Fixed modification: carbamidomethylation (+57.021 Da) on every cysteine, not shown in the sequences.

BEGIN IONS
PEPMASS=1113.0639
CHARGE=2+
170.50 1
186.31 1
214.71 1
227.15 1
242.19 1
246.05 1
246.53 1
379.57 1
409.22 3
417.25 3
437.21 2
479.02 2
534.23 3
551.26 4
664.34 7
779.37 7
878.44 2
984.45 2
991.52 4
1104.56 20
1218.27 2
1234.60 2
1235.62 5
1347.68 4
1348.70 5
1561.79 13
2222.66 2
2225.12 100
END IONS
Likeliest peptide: LGEHNIDVLEGNEQFINAAK(me)
Confidence in the match: 0.20
Alternative assignments: LGEHNIDVLE(me)GNEQFINAAK (prob. 0.05); LGEHNIDVLEGNE(me)QFINAAK (prob. 0.05)
These differ only in where the modification sits.
Neutral mass: 2224.113 Da
Marked peaks (top candidate): 417.25 is y4; 1234.60 is y11; 1347.68 is y12; 1561.79 is y14; 437.21 is b4; 551.26 is b5; 664.34 is b6; 779.37 is b7; 878.44 is b8; 991.52 is b9; 534.23 is b5-17; 409.22 is a4; 1104.56 is precursor-17^2+; 2225.12 is precursor

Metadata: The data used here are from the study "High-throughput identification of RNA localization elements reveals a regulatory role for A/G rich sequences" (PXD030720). Taxon: Mus musculus. Enzyme used for proteolysis: trypsin. The instrument was Q Exactive HF. These are deconvoluted peaks, so an ion of higher charge, the precursor included, can appear at its 1+ m/z.